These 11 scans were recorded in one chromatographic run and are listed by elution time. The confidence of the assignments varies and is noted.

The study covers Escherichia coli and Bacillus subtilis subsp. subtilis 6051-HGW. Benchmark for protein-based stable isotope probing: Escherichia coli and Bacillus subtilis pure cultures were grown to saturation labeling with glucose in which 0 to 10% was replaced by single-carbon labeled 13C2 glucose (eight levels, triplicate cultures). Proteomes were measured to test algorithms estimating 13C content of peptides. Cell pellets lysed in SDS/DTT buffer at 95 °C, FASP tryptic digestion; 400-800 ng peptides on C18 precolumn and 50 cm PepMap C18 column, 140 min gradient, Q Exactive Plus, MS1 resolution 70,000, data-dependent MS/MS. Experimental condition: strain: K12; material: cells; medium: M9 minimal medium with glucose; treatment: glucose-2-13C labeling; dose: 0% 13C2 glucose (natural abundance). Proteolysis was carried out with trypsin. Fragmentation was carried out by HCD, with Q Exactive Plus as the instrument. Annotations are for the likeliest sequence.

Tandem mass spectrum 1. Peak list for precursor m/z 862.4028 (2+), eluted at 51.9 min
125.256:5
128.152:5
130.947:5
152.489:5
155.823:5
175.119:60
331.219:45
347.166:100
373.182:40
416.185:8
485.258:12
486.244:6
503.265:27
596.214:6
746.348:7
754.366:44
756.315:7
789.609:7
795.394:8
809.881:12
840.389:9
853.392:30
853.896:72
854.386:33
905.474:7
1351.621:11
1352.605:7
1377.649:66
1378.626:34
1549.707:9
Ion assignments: nothing assigned
Proposed peptide: no confident match

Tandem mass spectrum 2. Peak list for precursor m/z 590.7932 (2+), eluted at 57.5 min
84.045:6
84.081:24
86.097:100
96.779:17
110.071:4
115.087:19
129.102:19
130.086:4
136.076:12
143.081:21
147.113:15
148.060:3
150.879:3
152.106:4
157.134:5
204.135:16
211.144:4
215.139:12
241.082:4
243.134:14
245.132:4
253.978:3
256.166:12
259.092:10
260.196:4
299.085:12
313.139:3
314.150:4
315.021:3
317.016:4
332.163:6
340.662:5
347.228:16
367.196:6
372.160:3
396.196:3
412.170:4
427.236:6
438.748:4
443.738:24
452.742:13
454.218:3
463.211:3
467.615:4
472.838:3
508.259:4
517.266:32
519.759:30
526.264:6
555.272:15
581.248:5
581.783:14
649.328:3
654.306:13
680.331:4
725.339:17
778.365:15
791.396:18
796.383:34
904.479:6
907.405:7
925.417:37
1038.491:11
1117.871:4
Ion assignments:
m/z 148.060: y1 +E
m/z 299.085: y2 +E[Cation:Na]
m/z 412.170: y3 +I
m/z 654.306: y6 +GGK
m/z 725.339: y7 +A
m/z 796.383: y8 +A
m/z 925.417: y9 +E
m/z 463.211: y9++
m/z 1038.491: y10 +I
m/z 519.759: y10++
m/z 555.272: y11++ +A
m/z 143.081: b2 +AA
m/z 256.166: b3 +I
m/z 517.266: b11++
m/z 778.365: y8-H2O
m/z 907.405: y9-H2O
m/z 454.218: y9-H2O++
m/z 367.196: b4-H2O
m/z 508.259: b11-H2O++
m/z 115.087: a2
m/z 581.783: parent-H2O++
m/z 215.139: internal IE-CO
m/z 243.134: internal IE
m/z 84.045: imm(E-H2O)
m/z 84.081: imm(K-NH3)
m/z 86.097: imm(L/I)
Proposed peptide: AAIEAAGGKIEE, carrying a sodium ion in place of a proton (+21.982 Da) at an undetermined site (probable, 90%)
Taxon: Escherichia coli

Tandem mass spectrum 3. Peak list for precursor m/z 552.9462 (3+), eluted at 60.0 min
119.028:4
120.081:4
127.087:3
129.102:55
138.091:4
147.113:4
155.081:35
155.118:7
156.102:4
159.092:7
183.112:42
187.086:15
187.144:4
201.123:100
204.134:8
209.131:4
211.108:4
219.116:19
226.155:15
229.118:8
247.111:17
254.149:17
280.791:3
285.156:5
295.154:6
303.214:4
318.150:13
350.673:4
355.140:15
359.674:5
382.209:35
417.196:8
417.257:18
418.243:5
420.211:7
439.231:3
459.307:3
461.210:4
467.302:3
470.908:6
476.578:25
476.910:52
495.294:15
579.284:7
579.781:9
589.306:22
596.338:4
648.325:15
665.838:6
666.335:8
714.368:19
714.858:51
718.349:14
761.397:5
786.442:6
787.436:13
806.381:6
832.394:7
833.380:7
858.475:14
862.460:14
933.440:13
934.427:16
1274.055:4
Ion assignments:
m/z 147.113: y1 +K
m/z 303.214: y2 +R
m/z 417.257: y3 +N
m/z 209.131: y3++
m/z 589.306: y5 +GD
m/z 295.154: y5++
m/z 718.349: y6 +E
m/z 359.674: y6++
m/z 833.380: y7 +N[Deamidated]
m/z 417.196: y7++
m/z 934.427: y8 +T
m/z 666.335: y12++
m/z 714.858: y13++ +P
m/z 476.910: y13+++
m/z 229.118: b2 +EV
m/z 129.102: y1-H2O
m/z 350.673: y6-H2O++
m/z 579.284: y10-H2O++
m/z 579.781: y10-NH3++
m/z 211.108: b2-H2O
m/z 201.123: a2
m/z 254.149: internal VPG
m/z 285.156: internal GVQ
m/z 382.209: internal PGVQ
m/z 495.294: internal PGVQL
m/z 596.338: internal PGVQLT
Proposed peptide: EVPGVQLTN[Deamidated]EGDNRK (probable, 90%)
Cleavages seen: 9 of 14
Taxon: Escherichia coli

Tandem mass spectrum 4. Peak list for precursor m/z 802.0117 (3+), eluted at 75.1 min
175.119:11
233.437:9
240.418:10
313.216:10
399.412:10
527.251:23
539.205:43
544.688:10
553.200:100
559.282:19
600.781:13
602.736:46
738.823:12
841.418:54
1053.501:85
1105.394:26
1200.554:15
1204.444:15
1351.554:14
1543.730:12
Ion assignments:
m/z 175.119: y1 +R
m/z 559.282: y5
m/z 841.418: y8 +GPQ
m/z 1053.501: y10 +PD
m/z 527.251: y10++
m/z 1200.554: y11 +F
m/z 600.781: y11++
m/z 1105.394: b10
m/z 553.200: b10++
m/z 602.736: b11++ +V
m/z 544.688: b10-NH3++
Proposed peptide: C[Carbamidomethyl]GN[Ammonia-loss]C[Carbamidomethyl]DAHLGHVFPDGPQPTGER (unlikely, 35%)

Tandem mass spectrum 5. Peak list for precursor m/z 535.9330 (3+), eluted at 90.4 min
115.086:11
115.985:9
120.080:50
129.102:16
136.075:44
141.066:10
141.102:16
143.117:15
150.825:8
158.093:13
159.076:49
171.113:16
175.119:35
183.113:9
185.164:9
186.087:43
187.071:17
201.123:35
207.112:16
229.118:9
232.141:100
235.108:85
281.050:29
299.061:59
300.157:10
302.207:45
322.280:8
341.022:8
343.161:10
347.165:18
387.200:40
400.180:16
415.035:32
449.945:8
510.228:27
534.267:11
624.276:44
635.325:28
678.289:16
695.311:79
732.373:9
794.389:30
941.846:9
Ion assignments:
m/z 175.119: y1 +R
m/z 232.141: y2 +G
m/z 347.165: y3 +N[Deamidated]
m/z 510.228: y4 +Y
m/z 624.276: y5 +N
m/z 695.311: y6 +A
m/z 794.389: y7 +V
m/z 187.071: b2 +DA
m/z 300.157: b3 +L
m/z 158.093: y1-NH3
m/z 678.289: y6-NH3
m/z 159.076: a2
m/z 143.117: internal LG-CO
m/z 171.113: internal LG
m/z 186.087: internal GQ
m/z 201.123: internal DI-CO
m/z 229.118: internal DI
m/z 343.161: internal QVD
m/z 400.180: internal GQVD
m/z 136.075: imm(Y)
Proposed peptide: DALGQVDIVANYN[Deamidated]GR (confident, 99%)
Cleavages seen: 9 of 14
Taxon: Escherichia coli

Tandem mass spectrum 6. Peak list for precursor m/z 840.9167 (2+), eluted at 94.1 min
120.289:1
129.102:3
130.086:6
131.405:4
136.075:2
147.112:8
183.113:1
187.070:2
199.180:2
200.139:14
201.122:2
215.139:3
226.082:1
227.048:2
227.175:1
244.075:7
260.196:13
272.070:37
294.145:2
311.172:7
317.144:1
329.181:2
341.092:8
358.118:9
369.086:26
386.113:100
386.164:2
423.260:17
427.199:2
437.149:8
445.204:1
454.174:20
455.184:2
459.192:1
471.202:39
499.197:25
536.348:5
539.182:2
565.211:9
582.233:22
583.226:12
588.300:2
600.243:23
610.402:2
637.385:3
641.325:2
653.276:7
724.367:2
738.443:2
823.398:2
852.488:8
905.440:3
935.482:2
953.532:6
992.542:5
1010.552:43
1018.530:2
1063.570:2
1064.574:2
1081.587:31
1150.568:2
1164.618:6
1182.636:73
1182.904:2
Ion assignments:
m/z 147.112: y1 +K
m/z 260.196: y2 +L
m/z 423.260: y3 +Y
m/z 536.348: y4 +L
m/z 637.385: y5 +T
m/z 738.443: y6 +T
m/z 852.488: y7 +N
m/z 953.532: y8 +T
m/z 1010.552: y9 +G
m/z 1081.587: y10 +A
m/z 1182.636: y11 +T
m/z 272.070: b2 +C[Carbamidomethyl]Q[Ammonia-loss]
m/z 386.113: b3 +N
m/z 499.197: b4 +I
m/z 600.243: b5 +T
m/z 129.102: y1-H2O
m/z 130.086: y1-NH3
m/z 992.542: y9-H2O
m/z 1063.570: y10-H2O
m/z 1064.574: y10-NH3
m/z 1164.618: y11-H2O
m/z 369.086: b3-NH3
m/z 582.233: b5-H2O
m/z 583.226: b5-NH3
m/z 653.276: b6-H2O
m/z 244.075: a2
m/z 358.118: a3
m/z 471.202: a4
m/z 215.139: internal IT
m/z 226.082: internal Q[Ammonia-loss]N
m/z 311.172: internal NIT-H2O
m/z 317.144: internal TNT
m/z 329.181: internal NIT
m/z 136.075: imm(Y)
Proposed peptide: C[Carbamidomethyl]Q[Ammonia-loss]NITAGTNTTLYLK (possible, 60%) or C[Carbamidomethyl]QN[Ammonia-loss]ITAGTNTTLYLK (unlikely, 15%)

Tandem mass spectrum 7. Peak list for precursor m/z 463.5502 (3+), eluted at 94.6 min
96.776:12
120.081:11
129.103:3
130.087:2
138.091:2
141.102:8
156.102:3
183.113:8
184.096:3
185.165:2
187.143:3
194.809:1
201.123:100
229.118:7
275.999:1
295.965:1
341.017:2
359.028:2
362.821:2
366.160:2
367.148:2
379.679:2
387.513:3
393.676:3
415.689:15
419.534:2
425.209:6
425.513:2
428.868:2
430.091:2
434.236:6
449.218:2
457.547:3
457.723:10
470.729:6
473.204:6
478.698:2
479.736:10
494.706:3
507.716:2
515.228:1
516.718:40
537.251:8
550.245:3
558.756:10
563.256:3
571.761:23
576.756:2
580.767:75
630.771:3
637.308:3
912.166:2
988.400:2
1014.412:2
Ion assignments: nothing assigned
Proposed peptide: no peptide assigned

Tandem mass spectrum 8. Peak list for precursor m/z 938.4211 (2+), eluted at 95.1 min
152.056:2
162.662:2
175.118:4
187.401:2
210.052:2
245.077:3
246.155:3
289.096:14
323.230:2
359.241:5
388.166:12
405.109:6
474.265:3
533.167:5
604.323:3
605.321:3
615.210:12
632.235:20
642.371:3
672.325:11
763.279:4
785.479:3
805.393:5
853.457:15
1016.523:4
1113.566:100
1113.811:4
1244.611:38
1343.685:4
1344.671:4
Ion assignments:
m/z 175.118: y1 +R
m/z 246.155: y2 +A
m/z 359.241: y3 +I
m/z 474.265: y4 +D
m/z 853.457: y8
m/z 1016.523: y9 +Y
m/z 1113.566: y10 +P
m/z 1244.611: y11 +M
m/z 1343.685: y12 +V
m/z 245.077: b2 +N[Deamidated]E
m/z 405.109: b3 +C[Carbamidomethyl]
m/z 533.167: b4 +Q
m/z 632.235: b5 +V
m/z 763.279: b6 +M
m/z 615.210: b5-NH3
m/z 289.096: internal C[Carbamidomethyl]Q
m/z 388.166: internal C[Carbamidomethyl]QV
Proposed peptide: N[Deamidated]EC[Carbamidomethyl]QVMPYPNPADIAR (confident, 98%)
Cleavages seen: 11 of 15
Taxon: Escherichia coli

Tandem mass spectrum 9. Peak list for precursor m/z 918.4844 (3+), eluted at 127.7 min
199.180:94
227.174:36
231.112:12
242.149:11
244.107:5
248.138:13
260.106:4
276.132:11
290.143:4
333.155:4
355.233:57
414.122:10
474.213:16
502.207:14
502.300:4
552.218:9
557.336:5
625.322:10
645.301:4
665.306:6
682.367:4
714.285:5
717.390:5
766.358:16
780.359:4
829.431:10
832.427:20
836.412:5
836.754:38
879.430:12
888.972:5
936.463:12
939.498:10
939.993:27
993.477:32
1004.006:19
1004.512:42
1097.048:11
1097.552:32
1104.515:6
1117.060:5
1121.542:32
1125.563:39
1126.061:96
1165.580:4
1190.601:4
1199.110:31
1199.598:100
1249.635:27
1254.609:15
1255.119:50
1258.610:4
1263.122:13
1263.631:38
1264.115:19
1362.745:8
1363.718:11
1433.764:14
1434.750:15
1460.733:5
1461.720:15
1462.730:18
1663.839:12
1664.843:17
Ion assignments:
m/z 290.143: y2 +DR
m/z 552.218: y4 +MM
m/z 665.306: y5 +L
m/z 333.155: y5++
m/z 766.358: y6 +T
m/z 879.430: y7 +I
m/z 936.463: y8 +G
m/z 993.477: y9 +G
m/z 1121.542: y10 +Q
m/z 1249.635: y11 +K
m/z 625.322: y11++
m/z 1362.745: y12 +L
m/z 1433.764: y13 +A
m/z 717.390: y13++
m/z 1663.839: y15 +TE
m/z 832.427: y15++
m/z 888.972: y16++ +I
m/z 939.498: y17++ +T
m/z 1004.006: y18++ +E
m/z 1097.048: y19++ +W
m/z 1125.563: y20++ +G
m/z 1199.110: y21++ +F
m/z 1263.122: y22++ +Q
m/z 227.174: b2 +LI
m/z 355.233: b3 +Q
m/z 502.300: b4 +F
m/z 1104.515: y10-NH3
m/z 1117.060: y20-NH3++
m/z 1190.601: y21-NH3++
m/z 1254.609: y22-NH3++
m/z 199.180: a2
m/z 242.149: internal IQ
m/z 244.107: internal GW
m/z 248.138: internal QF-CO
m/z 276.132: internal QF
m/z 939.993: y17++ M+1
m/z 1004.512: y18++ M+1
m/z 1097.552: y19++ M+1
m/z 1126.061: y20++ M+1
m/z 1255.119: y22-NH3++ M+1
m/z 1263.631: y22++ M+1
m/z 1664.843: y15 M+1
Proposed peptide: LIQFGWETITEALKQGGITLMMDR selected as M+2 (confident, 99%)
Cleavages seen: 19 of 23
Taxon: Escherichia coli

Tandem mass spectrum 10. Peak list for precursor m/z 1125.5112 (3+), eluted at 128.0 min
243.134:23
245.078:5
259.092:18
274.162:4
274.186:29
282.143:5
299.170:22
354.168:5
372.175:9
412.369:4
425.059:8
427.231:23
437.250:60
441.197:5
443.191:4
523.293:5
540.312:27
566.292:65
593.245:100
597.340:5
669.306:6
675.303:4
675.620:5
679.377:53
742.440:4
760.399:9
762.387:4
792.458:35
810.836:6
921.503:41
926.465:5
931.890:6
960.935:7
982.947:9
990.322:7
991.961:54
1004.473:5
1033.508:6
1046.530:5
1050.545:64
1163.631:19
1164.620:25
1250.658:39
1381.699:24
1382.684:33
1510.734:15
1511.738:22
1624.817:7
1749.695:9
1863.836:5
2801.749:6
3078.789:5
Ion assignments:
m/z 274.186: y2 +VR
m/z 437.250: y3 +Y
m/z 566.292: y4 +E
m/z 679.377: y5 +I
m/z 792.458: y6 +I
m/z 921.503: y7 +E
m/z 1050.545: y8 +E
m/z 1163.631: y9 +L
m/z 1250.658: y10 +S
m/z 1381.699: y11 +M
m/z 1510.734: y12 +E
m/z 299.170: b3 +NIA
m/z 427.231: b4 +Q
m/z 540.312: b5 +L
m/z 597.340: b6 +G
m/z 760.399: b7 +Y
m/z 1004.473: b9 +DE
m/z 1749.695: b15
m/z 1033.508: y8-NH3
m/z 282.143: b3-NH3
m/z 523.293: b5-NH3
m/z 243.134: internal EL
m/z 245.078: internal DE
m/z 259.092: internal EE
m/z 354.168: internal EEL-H2O
m/z 372.175: internal EEL
m/z 1511.738: y12 M+1
Proposed peptide: NIAQLGYDEDEDQEELEMSLEEIIEYVR selected as M+2 (likely, 70%) or NIAQLGYDEDEDQ[Deamidated]EELEMSLEEIIEYVR selected as M+1 (unlikely, 20%)
Taxon: Escherichia coli

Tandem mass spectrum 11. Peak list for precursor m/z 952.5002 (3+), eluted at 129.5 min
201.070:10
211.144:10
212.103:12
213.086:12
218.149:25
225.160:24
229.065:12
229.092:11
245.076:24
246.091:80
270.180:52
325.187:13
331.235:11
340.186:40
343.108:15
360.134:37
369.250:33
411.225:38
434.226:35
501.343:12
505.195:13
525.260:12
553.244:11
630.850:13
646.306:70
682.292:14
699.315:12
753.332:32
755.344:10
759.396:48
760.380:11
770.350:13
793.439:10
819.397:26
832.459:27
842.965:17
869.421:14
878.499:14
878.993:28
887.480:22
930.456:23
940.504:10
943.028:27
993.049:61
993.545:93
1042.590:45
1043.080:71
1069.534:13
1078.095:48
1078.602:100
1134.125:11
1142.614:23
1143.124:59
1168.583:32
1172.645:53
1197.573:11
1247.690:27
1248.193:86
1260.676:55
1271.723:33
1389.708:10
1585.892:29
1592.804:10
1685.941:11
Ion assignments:
m/z 218.149: y2 +AK
m/z 434.226: y4 +ES
m/z 646.306: y6 +PD
m/z 759.396: y7 +L
m/z 887.480: y8 +K
m/z 1172.645: y11 +TAL
m/z 1271.723: y12 +V
m/z 1585.892: y15 +NSL
m/z 793.439: y15++
m/z 842.965: y16++ +V
m/z 878.499: y17++ +A
m/z 943.028: y18++ +Q[Deamidated]
m/z 993.545: y19++ +T
m/z 1043.080: y20++ +V
m/z 1078.602: y21++ +A
m/z 1143.124: y22++ +E
m/z 1248.193: y24++ +PL
m/z 832.459: y24+++
m/z 246.091: b2 +MN
m/z 360.134: b3 +N
m/z 699.315: b6 +PLE
m/z 770.350: b7 +A
m/z 869.421: b8 +V
m/z 1134.125: y22-H2O++
m/z 229.065: b2-NH3
m/z 343.108: b3-NH3
m/z 553.244: b5-NH3
m/z 682.292: b6-NH3
m/z 753.332: b7-NH3
m/z 211.144: internal PL
m/z 212.103: internal NP
m/z 213.086: internal PD
m/z 229.092: internal NN
m/z 245.076: internal DE
m/z 325.187: internal NPL
m/z 340.186: internal PLE
m/z 411.225: internal PLEA
Proposed peptide: MNNPLEAVTQ[Deamidated]AVNSLVTALKLPDESAK selected as M+1 (likely, 80%) or MNNPLEAVTQAVN[Deamidated]SLVTALKLPDESAK selected as M+1 (unlikely, 5%)
Taxon: Escherichia coli